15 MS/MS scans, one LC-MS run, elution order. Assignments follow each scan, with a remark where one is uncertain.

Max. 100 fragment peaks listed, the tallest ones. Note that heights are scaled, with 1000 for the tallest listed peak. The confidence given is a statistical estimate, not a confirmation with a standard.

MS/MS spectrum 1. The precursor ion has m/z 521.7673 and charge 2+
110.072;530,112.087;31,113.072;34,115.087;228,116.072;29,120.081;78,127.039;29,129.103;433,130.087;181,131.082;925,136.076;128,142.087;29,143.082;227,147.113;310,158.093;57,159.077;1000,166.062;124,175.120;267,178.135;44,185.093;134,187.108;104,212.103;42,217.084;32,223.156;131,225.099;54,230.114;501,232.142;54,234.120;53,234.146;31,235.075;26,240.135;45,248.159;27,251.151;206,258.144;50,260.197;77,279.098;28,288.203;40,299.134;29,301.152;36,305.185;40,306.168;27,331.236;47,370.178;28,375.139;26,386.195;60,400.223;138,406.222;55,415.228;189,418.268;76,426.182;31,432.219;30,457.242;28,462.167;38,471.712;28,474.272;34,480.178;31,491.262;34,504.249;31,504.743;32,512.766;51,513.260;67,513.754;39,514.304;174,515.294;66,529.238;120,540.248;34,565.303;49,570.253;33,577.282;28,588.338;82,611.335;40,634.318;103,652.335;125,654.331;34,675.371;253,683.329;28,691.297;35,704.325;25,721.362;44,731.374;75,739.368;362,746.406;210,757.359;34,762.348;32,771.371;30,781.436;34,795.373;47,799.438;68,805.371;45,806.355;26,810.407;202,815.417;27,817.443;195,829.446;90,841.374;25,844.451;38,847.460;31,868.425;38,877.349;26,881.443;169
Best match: SAAASSM(ox)SALK selected as M+3 (90%)
Calculated monoisotopic mass: 1038.5016 Da
Peaks accounted for:
115.087 int. AA-28
129.103 y1-18
130.087 y1-17
131.082 a2
143.082 int. AA
147.113 y1
159.077 b2
212.103 b3-18
230.114 b3
235.075 int. SM(ox)
260.197 y2
301.152 b4
331.236 y3
418.268 y4
432.219 y9-18^2+
565.303 y5
588.338 y6-64
652.335 y6
675.371 y7-64
721.362 y7-18
739.368 y7
746.406 y8-64
810.407 y8
817.443 y9-64
881.443 y9

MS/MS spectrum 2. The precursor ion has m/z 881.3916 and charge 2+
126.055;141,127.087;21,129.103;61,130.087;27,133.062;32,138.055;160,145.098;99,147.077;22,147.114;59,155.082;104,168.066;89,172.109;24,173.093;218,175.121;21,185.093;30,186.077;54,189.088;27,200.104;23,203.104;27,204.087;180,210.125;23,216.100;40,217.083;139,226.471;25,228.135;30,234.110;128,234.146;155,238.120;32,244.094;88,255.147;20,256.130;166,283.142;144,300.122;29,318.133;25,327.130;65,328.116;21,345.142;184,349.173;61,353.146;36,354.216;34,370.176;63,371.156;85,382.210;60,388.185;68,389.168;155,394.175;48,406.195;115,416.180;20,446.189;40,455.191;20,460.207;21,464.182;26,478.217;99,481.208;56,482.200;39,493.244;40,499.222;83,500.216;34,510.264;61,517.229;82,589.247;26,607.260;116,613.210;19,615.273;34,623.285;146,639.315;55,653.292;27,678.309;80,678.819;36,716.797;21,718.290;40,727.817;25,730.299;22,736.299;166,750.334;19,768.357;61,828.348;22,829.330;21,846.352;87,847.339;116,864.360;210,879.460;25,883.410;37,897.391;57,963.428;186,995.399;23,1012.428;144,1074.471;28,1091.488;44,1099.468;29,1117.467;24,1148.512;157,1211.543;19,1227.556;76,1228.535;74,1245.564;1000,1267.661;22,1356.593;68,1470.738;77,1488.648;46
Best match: no reliable match

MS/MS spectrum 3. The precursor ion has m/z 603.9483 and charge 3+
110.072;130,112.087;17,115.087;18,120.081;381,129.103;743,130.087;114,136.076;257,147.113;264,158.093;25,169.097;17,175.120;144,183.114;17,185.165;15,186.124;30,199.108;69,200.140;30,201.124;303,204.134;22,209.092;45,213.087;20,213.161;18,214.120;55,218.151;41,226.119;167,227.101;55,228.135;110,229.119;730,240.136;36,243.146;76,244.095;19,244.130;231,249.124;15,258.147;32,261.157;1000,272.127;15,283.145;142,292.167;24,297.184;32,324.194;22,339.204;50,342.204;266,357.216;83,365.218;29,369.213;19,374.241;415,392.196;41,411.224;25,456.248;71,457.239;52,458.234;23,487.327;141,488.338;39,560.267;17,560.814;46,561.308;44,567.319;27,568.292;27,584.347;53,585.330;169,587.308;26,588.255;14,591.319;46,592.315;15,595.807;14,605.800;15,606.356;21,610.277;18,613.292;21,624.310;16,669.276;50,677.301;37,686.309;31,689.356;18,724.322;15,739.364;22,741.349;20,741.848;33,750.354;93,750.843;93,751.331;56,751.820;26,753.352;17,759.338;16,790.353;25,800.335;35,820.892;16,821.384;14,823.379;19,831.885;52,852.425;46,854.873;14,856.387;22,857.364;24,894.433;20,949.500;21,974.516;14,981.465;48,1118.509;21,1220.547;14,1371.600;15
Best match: FYKEEEKNEPEFAK and a sodium ion in place of a proton (+21.982 Da), position not fixed by the fragments (90%)
Peaks accounted for:
120.081 immonium F
129.103 y1-18
130.087 y1-17
136.076 immonium Y
147.113 y1
183.114 y3^2+
200.140 y2-18
201.124 y2-17
218.151 y2
283.145 a2
365.218 y3
591.319 y5
610.277 b9^2+
677.301 y11-18^2+
686.309 y11^2+
724.322 y6-18
741.349 y12-18^2+
741.848 y12-17^2+
750.354 y12^2+
823.379 y13-17^2+
831.885 y13^2+
856.387 y7
1371.600 y11

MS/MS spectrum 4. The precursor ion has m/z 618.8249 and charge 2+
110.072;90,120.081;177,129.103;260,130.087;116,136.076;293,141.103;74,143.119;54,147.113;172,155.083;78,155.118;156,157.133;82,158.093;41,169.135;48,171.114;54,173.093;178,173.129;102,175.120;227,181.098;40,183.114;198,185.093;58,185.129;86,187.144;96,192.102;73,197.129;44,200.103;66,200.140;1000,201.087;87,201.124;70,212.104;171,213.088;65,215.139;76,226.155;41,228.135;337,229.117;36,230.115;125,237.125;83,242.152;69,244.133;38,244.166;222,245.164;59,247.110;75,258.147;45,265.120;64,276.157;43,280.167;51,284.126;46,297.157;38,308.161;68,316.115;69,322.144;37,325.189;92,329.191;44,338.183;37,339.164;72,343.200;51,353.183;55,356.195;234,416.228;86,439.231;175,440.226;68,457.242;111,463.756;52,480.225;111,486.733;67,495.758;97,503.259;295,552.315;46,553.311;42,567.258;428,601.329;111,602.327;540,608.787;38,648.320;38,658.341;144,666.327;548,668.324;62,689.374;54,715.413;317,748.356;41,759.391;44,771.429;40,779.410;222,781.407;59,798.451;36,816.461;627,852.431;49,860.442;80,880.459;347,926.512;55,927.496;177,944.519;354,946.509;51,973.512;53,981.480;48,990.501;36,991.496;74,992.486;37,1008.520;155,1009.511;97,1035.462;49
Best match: NLQTIVSSAM(ox)R selected as M+1 (99%)
Calculated monoisotopic mass: 1234.6340 Da
Peaks accounted for:
158.093 y1-17
175.120 y1
200.140 a2
228.135 b2
325.189 int. LQT-18
338.183 b3-18
339.164 b3-17
343.200 int. LQT
356.195 b3
416.228 y4-64
439.231 b4-18
457.242 b4
480.225 y4
495.758 y9-18^2+
503.259 y5-64
552.315 b5-18
567.258 y5
602.327 y6-64
648.320 y6-18
666.327 y6
715.413 y7-64
779.410 y7
816.461 y8-64
880.459 y8
944.519 y9-64
990.501 y9-18
991.496 y9-17
1008.520 y9

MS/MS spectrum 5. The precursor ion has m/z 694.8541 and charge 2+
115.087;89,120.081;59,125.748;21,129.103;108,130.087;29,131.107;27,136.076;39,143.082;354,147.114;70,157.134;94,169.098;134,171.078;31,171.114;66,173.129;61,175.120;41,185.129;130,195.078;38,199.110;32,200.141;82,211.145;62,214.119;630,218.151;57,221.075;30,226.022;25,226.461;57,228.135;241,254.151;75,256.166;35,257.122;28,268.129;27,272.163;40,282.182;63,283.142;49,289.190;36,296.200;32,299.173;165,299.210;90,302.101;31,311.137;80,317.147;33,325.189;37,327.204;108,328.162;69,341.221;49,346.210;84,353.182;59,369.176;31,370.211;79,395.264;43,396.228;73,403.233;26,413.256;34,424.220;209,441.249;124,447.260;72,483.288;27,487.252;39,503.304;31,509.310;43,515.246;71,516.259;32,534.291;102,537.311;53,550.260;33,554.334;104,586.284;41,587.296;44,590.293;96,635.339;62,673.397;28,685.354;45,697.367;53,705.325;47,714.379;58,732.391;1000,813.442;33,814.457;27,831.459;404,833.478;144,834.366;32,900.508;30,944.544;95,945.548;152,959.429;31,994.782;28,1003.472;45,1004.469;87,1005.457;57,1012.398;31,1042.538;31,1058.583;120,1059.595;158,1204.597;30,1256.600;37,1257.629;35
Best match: LASIGLEN(deam)TEANR (70%)
Peaks accounted for:
157.134 a2
175.120 y1
185.129 b2
254.151 b3-18
272.163 b3
590.293 y5
705.325 y6
834.366 y7
1004.469 y9
1204.597 y11
1257.629 y12-18

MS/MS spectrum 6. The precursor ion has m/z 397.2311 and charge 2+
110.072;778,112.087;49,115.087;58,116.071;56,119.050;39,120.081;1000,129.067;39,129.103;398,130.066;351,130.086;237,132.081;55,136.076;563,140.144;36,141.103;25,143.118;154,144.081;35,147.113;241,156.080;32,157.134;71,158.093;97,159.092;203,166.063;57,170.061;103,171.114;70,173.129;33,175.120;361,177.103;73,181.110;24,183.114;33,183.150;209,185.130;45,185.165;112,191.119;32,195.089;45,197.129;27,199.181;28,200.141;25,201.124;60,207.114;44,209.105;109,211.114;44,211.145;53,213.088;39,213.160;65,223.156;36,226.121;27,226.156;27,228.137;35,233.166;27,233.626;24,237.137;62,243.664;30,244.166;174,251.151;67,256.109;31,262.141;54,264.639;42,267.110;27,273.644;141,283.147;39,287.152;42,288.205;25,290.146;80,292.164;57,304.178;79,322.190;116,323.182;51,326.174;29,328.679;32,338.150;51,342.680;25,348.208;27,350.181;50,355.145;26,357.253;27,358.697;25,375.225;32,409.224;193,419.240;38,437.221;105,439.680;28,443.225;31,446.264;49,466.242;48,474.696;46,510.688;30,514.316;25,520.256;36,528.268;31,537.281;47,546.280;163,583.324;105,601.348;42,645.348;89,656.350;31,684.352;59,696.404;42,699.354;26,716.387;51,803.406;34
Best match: PLHAIDK (85%)
Calculated monoisotopic mass: 792.4494 Da
Peaks accounted for:
110.072 immonium H
129.103 y1-18
130.086 y1-17
147.113 y1
183.150 a2
211.145 b2
262.141 y2
292.164 y5^2+
322.190 int. LHA
348.208 b3
375.225 y3
419.240 b4
446.264 y4
514.316 b5-18
583.324 y5
696.404 y6

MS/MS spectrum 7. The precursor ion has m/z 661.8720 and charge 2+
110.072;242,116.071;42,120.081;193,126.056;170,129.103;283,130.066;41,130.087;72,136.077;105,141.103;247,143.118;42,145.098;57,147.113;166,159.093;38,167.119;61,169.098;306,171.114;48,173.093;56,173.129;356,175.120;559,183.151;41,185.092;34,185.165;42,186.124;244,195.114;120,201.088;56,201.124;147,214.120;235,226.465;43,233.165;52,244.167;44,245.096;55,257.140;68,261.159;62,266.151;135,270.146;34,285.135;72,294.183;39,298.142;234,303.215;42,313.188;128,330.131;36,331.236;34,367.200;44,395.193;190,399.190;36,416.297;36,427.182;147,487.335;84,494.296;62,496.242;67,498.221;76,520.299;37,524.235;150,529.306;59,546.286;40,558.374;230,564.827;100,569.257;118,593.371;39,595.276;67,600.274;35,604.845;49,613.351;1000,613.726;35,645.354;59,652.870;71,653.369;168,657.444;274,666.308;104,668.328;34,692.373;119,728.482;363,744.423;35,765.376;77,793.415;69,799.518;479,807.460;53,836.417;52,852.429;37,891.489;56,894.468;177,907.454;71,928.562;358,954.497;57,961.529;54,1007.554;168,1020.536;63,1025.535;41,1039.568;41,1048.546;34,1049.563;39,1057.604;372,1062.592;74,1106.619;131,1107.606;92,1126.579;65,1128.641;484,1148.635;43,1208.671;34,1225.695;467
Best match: PPAEEAAVAALKR (99%)
Calculated monoisotopic mass: 1321.7354 Da
Peaks accounted for:
141.103 int. PA-28
143.118 int. AV-28
167.119 a2
169.098 int. PA
171.114 int. AV
173.093 int. AE-28
175.120 y1
195.114 b2
201.088 int. AE
266.151 b3
298.142 int. PAE
303.215 y2
313.188 int. AAVA
330.131 int. AEE
367.200 a4
395.193 b4
416.297 y3
427.182 int. PAEE
487.335 y4
496.242 a5
498.221 int. PAEEA
520.299 y10-18^2+
524.235 b5
529.306 y10^2+
558.374 y5
564.827 y11^2+
569.257 int. PAEEAA
595.276 b6
613.351 y12^2+
652.870 prec-18^2+
653.369 prec-17^2+
657.444 y6
666.308 b7
728.482 y7
765.376 b8
799.518 y8
836.417 b9
907.454 b10
928.562 y9
1020.536 b11
1057.604 y10
1128.641 y11
1148.635 b12
1208.671 y12-17
1225.695 y12

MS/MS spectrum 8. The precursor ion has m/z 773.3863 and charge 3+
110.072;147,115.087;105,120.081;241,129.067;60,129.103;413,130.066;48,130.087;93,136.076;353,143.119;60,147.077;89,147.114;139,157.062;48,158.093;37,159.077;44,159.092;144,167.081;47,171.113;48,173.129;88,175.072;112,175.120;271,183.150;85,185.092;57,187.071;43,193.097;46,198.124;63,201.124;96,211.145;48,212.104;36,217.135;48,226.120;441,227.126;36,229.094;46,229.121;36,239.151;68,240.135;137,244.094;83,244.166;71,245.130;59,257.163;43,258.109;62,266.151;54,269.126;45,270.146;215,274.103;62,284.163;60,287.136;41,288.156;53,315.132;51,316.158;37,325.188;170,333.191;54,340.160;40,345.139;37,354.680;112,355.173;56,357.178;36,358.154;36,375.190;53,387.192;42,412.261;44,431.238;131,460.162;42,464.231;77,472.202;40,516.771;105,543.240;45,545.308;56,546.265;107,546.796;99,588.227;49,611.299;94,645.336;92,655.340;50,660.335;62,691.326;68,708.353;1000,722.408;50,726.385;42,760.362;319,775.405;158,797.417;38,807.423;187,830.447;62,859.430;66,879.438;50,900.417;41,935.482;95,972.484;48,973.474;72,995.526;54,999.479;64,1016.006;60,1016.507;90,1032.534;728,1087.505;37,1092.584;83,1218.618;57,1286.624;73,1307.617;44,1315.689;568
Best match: SSLSDAADQKPSVPQVPFMSAR (75%)
Peaks accounted for:
120.081 immonium F
147.077 a2
157.062 b2-18
158.093 y1-17
159.077 int. SA
167.081 int. PS-18
173.129 int. SL-28
175.072 b2
175.120 y1
185.092 int. PS
187.071 int. DA
198.124 int. PQ-28
201.124 int. SL
217.135 int. PF-28
226.120 int. PQ
244.094 int. DQ
245.130 int. PF
257.163 int. QK
258.109 int. DAA
266.151 int. PSV-18
270.146 b3-18
274.103 int. SDA
284.163 int. PSV
288.156 b3
315.132 int. ADQ
325.188 int. VPQ
333.191 y3
345.139 int. SDAA
354.680 y6^2+
357.178 b4-18
375.190 b4
387.192 int. LSDA
412.261 int. KPSV
464.231 y4
472.202 b5-18
516.771 y9^2+
543.240 b6-18
611.299 y5
691.326 y6-17
708.353 y6
807.423 y7
935.482 y8
972.484 y18^2+
1016.006 y19^2+
1016.507 y19^2+ M+1
1032.534 y9
1286.624 b13
1315.689 y12

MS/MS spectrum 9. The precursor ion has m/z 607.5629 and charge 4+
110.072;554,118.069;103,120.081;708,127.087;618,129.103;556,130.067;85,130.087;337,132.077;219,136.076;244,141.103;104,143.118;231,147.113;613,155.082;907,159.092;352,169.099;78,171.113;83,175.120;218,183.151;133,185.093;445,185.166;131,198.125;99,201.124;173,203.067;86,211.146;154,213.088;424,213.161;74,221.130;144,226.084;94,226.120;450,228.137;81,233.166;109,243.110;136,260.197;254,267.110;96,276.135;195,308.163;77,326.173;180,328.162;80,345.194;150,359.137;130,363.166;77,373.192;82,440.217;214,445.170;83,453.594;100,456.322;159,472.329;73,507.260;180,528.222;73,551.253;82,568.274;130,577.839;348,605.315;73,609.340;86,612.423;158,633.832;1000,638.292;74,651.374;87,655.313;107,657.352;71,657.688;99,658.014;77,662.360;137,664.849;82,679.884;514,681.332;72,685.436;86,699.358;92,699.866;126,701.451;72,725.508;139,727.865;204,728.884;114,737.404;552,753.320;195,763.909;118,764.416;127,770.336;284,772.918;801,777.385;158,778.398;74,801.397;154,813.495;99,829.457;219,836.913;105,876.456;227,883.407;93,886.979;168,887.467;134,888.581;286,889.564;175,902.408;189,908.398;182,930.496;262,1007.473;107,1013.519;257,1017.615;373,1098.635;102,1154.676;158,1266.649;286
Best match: DPLNQSDIADGFHEYIRPVLK (75%)
Peaks accounted for:
110.072 immonium H
120.081 immonium F
129.103 y1-18
130.087 y1-17
136.076 immonium Y
147.113 y1
183.151 int. PL-28
185.093 a2
185.166 int. VL-28
203.067 int. SD
211.146 int. PL
213.088 b2
213.161 int. VL
228.137 int. LN
243.110 int. NQ
260.197 y2
267.110 int. HE
308.163 b3-18
326.173 b3
440.217 b4
445.170 int. NQSD
453.594 y11^3+
456.322 y4
551.253 b5-17
568.274 b5
577.839 y9^2+
612.423 y5
638.292 b6-17
651.374 y10^2+
655.313 b6
679.884 y11^2+
725.508 y6
728.884 y12-17^2+
737.404 y12^2+
753.320 b7-17
763.909 y13-18^2+
764.416 y13-17^2+
770.336 b7
772.918 y13^2+
829.457 y14^2+
883.407 b8
886.979 y15^2+
888.581 y7
930.496 y16^2+
1017.615 y8
1154.676 y9

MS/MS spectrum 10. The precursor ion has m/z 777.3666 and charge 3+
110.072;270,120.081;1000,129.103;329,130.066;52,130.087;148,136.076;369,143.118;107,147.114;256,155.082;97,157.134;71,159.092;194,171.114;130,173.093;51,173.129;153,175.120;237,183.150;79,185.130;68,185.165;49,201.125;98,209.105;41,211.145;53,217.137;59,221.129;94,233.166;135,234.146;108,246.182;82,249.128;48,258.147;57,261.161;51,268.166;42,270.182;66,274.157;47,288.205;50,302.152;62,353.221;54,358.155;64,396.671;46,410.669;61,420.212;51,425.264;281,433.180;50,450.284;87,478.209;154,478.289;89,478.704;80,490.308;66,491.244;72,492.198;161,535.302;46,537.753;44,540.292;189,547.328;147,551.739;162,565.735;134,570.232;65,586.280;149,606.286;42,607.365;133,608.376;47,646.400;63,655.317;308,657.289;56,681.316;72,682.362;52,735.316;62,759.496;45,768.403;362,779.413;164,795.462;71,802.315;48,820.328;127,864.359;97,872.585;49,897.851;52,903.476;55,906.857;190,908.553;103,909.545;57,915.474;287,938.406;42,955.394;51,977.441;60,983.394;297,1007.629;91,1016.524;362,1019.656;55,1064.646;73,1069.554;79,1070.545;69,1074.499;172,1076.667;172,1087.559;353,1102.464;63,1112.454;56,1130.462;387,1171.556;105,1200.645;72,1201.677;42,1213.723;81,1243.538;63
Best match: PGYDHSYYFIATFIDDHIR (99%)
Calculated monoisotopic mass: 2329.0804 Da
Peaks accounted for:
110.072 immonium H
120.081 immonium F
136.076 immonium Y
155.082 b2
157.134 int. IA-28
173.093 int. AT
175.120 y1
185.130 int. IA
233.166 int. FI-28
261.161 int. FI
288.205 y2
410.669 b7^2+
425.264 y3
492.198 b8^2+
540.292 y4
565.735 b9^2+
570.232 b5
655.317 y5
768.403 y6
802.315 b7-18
820.328 b7
915.474 y7
955.394 a8
983.394 b8
1016.524 y8
1069.554 y9-18
1087.559 y9
1102.464 a9
1112.454 b9-18
1130.462 b9
1200.645 y10
1243.538 b10

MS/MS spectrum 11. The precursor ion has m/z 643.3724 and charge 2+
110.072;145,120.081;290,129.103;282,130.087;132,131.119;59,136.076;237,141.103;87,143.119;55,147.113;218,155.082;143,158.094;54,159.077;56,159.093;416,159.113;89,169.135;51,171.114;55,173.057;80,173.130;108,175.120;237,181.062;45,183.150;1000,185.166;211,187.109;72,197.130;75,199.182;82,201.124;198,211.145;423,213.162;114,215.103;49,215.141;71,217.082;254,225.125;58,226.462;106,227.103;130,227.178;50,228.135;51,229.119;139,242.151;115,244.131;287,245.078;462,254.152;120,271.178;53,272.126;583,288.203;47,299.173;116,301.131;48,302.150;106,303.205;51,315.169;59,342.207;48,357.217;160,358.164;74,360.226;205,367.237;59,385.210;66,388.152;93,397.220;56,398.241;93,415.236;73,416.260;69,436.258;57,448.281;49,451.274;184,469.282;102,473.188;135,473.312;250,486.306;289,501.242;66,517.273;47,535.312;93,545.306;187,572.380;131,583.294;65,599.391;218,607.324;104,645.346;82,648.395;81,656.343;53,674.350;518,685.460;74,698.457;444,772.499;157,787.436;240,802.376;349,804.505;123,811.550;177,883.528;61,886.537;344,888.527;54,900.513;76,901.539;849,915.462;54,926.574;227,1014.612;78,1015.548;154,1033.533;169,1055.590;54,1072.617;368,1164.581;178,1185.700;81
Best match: N(deam)GVLPGVLSLSTK (98%)
Calculated monoisotopic mass: 1284.7289 Da
Peaks accounted for:
129.103 y1-18
130.087 y1-17
147.113 y1
173.057 b2
244.131 a3
272.126 b3
357.217 a4
385.210 b4
448.281 y4
451.274 y9^2+
535.312 y5
648.395 y6
883.528 y9-18
901.539 y9

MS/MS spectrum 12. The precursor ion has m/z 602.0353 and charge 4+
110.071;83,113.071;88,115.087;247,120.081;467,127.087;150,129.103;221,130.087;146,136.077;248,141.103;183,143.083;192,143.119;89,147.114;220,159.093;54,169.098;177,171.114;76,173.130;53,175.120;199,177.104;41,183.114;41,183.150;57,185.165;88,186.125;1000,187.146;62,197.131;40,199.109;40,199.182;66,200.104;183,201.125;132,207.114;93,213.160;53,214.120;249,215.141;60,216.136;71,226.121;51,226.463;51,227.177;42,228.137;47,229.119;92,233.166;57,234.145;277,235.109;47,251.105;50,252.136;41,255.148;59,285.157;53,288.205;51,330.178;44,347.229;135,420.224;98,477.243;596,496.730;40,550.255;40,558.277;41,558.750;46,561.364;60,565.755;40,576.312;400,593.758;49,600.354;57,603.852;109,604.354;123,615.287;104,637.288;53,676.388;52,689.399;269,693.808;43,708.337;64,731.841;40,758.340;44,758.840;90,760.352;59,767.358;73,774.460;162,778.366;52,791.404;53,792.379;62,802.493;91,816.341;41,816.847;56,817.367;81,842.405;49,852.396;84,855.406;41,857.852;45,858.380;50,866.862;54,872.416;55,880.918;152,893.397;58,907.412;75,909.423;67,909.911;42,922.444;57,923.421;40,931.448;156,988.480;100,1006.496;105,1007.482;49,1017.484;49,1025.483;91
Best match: NVAAGMTGGLAYILDEDDTLISK + a calcium ion in place of two protons (+37.947 Da) (site open) (90%)
Peaks accounted for:
129.103 y1-18
130.087 y1-17
136.077 immonium Y
147.114 y1
186.125 a2
200.104 int. AAG
214.120 b2
216.136 y2-18
228.137 int. GGL
234.145 y2
285.157 b3
347.229 y3
561.364 y5
593.758 y10^2+
676.388 y6
731.841 y12^2+
758.340 y13-18^2+
758.840 y13-17^2+
767.358 y13^2+
791.404 y7
852.396 y15^2+
855.406 b10-17
872.416 b10
880.918 y16^2+
922.444 y17-18^2+
931.448 y17^2+
1025.483 y19^2+

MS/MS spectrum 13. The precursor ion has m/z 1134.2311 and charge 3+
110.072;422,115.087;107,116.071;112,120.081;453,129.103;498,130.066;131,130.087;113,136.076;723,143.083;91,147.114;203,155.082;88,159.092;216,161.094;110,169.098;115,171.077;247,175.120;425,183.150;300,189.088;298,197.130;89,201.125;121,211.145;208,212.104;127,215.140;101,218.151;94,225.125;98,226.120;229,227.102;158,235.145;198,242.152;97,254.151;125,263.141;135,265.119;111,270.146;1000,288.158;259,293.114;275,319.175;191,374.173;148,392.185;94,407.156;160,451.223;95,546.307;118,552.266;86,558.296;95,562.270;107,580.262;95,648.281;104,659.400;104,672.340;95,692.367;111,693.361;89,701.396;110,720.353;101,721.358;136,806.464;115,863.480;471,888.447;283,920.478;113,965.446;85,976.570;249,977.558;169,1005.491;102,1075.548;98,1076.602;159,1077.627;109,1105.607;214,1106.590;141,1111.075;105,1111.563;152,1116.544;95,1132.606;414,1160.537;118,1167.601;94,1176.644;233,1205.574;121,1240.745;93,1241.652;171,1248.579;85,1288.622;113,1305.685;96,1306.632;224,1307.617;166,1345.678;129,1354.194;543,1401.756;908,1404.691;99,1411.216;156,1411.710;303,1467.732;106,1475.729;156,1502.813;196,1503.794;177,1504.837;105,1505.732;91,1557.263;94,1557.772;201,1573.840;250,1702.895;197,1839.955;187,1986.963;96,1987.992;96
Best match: STVYENPEFLAYFHEATPQAELGFLNIGSR (90%)
Calculated monoisotopic mass: 3399.6412 Da
Peaks accounted for:
110.072 immonium H
120.081 immonium F
136.076 immonium Y
161.094 a2
171.077 b2-18
175.120 y1
189.088 b2
201.125 int. TV
212.104 int. NP
226.120 int. PQ
227.102 int. PE
235.145 int. VY-28
263.141 int. VY
265.119 int. YE-28
270.146 b3-18
288.158 b3
293.114 int. YE
319.175 y3
374.173 int. PEF
392.185 int. VYE
407.156 int. YEN
451.223 b4
546.307 y5
558.296 int. PEFLA
580.262 b5
659.400 y6
692.367 y13-18^2+
701.396 y13^2+
721.358 int. PEFLAY
806.464 y7
863.480 y8
920.478 y17^2+
976.570 y9
1075.548 y19^2+
1105.607 y10
1111.075 y20^2+
1167.601 y21^2+
1176.644 y11
1305.685 y23^2+
1345.678 y24-17^2+
1354.194 y24^2+
1401.756 y13
1411.216 y25^2+
1411.710 y25^2+ M+1
1475.729 y26^2+
1502.813 y14
1557.263 y27^2+
1557.772 y27^2+ M+1
1573.840 y15
1702.895 y16
1839.955 y17

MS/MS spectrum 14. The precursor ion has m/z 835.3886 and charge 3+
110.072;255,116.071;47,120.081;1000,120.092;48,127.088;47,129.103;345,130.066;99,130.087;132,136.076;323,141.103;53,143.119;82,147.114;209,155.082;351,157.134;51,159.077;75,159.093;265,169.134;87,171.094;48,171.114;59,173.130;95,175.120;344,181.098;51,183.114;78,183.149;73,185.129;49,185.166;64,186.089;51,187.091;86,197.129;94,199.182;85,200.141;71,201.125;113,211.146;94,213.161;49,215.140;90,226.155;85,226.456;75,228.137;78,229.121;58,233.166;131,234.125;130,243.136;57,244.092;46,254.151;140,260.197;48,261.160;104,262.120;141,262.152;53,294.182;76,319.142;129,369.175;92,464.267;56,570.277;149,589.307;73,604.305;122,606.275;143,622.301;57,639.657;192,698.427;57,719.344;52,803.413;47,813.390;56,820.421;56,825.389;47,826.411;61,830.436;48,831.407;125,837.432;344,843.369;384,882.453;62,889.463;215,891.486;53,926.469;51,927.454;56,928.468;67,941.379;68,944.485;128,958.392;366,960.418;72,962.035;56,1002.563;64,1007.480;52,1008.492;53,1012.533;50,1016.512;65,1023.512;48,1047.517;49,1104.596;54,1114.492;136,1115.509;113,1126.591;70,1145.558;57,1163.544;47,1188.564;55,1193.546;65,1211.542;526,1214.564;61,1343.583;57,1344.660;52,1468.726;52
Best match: NFGIGADGVIFAMPGVN(deam)GTDYTMR (90%)
Calculated monoisotopic mass: 2503.1512 Da
Peaks accounted for:
120.081 immonium F
136.076 immonium Y
175.120 y1
228.137 int. GIG
234.125 a2
244.092 int. GAD
254.151 int. PGV
262.120 b2
319.142 b3
570.277 y4
606.275 y11^2+
803.413 a9
813.390 b9-18
831.407 b9
843.369 y7
926.469 b10-18
927.454 b10-17
941.379 y8-17
944.485 b10
958.392 y8
1114.492 y10
1145.558 b12-17
1193.546 y11-18
1211.542 y11

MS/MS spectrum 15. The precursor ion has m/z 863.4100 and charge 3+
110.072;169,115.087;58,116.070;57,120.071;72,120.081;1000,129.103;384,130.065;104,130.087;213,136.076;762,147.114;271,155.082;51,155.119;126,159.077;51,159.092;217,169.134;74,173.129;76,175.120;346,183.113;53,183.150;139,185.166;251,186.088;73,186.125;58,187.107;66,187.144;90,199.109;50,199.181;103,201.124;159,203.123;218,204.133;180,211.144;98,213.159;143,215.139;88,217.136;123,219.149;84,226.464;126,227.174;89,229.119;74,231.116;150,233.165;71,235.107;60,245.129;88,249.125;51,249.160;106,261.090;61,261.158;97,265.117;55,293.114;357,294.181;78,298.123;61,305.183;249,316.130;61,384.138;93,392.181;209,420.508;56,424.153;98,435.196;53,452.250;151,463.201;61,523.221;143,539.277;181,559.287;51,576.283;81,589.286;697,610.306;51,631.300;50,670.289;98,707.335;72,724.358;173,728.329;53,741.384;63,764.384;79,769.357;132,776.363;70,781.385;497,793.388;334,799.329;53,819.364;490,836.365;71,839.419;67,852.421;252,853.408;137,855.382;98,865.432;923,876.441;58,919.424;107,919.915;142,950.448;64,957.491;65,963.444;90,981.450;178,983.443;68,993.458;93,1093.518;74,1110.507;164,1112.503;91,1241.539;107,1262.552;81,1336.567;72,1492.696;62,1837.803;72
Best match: VMYEVFPMSFLMEEAGGQSFTGK selected as M+3 (90%)
Calculated monoisotopic mass: 2584.1688 Da
Peaks accounted for:
120.081 immonium F
129.103 y1-18
130.087 y1-17
136.076 immonium Y
147.114 y1
186.088 int. AGG
186.125 y2-18
187.107 y2-17
203.123 a2
204.133 y2
231.116 b2
298.123 int. PMS-18
305.183 y3
316.130 int. PMS
392.181 int. YEV
424.153 int. MYE
452.250 y4
463.201 int. FPMS
523.221 b4
539.277 y5
576.283 int. PMSFL
707.335 y7-17
724.358 y7
769.357 b6
781.385 y8
852.421 y9
963.444 y10-18
981.450 y10
1110.507 y11
1241.539 y12

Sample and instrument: Enzymatic digestion was performed using trypsin. Fragment ions were generated by HCD.